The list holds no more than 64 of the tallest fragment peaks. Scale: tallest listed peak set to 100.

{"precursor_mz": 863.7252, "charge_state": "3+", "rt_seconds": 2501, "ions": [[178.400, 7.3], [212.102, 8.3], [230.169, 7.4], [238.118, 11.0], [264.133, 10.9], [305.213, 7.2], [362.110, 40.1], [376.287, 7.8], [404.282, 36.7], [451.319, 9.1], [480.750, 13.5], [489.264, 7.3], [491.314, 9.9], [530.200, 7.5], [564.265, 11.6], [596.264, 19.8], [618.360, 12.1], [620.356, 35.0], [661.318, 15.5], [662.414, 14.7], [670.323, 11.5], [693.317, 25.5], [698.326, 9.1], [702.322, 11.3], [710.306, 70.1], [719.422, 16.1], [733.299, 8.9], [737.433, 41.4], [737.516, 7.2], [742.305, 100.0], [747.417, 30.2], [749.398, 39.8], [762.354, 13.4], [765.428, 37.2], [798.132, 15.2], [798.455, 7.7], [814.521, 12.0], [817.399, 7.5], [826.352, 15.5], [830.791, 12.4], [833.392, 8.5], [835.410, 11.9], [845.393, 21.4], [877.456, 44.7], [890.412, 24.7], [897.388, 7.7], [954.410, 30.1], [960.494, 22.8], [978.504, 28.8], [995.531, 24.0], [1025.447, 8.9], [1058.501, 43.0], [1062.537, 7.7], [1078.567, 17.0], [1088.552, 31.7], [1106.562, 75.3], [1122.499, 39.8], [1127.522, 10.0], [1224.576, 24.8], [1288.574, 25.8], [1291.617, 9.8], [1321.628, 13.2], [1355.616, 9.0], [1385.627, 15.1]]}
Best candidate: (tmtpro)-VSEEQTQPPS(ph)PAGAGMSTAM(ox)GR
Confidence: 55%
Close rivals: (tmtpro)-VSEEQTQPPS(ph)PAGAGM(ox)STAMGR, 45%
From protein: Gamma-interferon-inducible protein 16 (IFI16, Q16666)
Protein's organism: Homo sapiens
What each peak is for the first candidate:
ion	m/z
cleaved tag	305.21
PPS(ph) internal	362.11
a1	376.29
b1	404.28
b2	491.31
PPS(ph)PA internal	530.20
y13-98^2	596.26
b3	620.36
y15-98^2	693.32
y15-64^2	710.31
y15-18^2	733.30
y15^2	742.31
b4	749.40
y8-64	762.35
y8	826.35
y9-64	833.39
b5	877.46
y10-64	890.41
y9	897.39
y10	954.41
b6-18	960.49
b6	978.50
y11	1025.45
y12-64	1058.50
a7	1078.57
b7-18	1088.55
b7	1106.56
y12	1122.50
y14-98	1288.57
y15-98	1385.63

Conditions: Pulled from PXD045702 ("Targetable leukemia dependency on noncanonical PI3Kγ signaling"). The origin of the sample is Homo sapiens. Enzymatic digestion was performed using trypsin. Instrument and fragmentation method: Orbitrap Fusion Lumos, HCD.